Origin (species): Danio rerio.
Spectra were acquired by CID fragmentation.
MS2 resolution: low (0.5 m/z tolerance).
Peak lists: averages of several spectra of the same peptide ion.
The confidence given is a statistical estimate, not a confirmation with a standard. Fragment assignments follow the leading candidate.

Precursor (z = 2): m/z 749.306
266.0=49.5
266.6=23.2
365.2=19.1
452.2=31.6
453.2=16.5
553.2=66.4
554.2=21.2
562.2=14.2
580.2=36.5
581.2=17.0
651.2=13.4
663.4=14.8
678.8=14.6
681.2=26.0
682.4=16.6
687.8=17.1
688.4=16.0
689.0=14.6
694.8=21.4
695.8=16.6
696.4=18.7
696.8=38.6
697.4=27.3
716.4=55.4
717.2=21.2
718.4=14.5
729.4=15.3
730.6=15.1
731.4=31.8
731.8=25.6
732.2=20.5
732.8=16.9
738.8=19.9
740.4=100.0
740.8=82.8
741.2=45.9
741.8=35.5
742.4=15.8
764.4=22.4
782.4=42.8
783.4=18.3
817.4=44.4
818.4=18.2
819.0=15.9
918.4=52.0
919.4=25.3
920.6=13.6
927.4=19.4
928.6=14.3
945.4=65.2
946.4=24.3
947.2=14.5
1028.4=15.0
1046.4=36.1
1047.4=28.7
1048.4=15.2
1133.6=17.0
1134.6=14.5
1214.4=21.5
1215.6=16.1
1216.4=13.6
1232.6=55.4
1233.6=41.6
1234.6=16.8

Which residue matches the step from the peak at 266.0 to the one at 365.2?
The distance between the peaks is 99.2, which fits the residue mass of valine (V), 99.1.

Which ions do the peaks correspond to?
  266.0 y2 +C[Carbamidomethyl]S
  365.2 y3 +V
  452.2 y4 +S
  553.2 y5 +T
  716.4 y6 +Y
  817.4 y7 +T
  918.4 y8 +T
  1047.4 y9 +E
  580.2 b5
  681.2 b6 +T
  782.4 b7 +T
  945.4 b8 +Y
  1046.4 b9 +T
  1133.6 b10 +S
  1232.6 b11 +V
  562.2 b5-H2O
  764.4 b7-H2O
  927.4 b8-H2O
  1028.4 b9-H2O
  740.4 parent-H2O^2+
  554.2 y5 isotope
  581.2 b5 isotope
  783.4 b7 isotope
  818.4 y7 isotope
  919.4 y8 isotope
  928.6 b8-H2O isotope
  946.4 b8 isotope
  1048.4 y9 isotope
  1134.6 b10 isotope
  1233.6 b11 isotope

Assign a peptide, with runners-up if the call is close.
SESFETTYTSVC[Carbamidomethyl]S
Match confidence: confident, 99%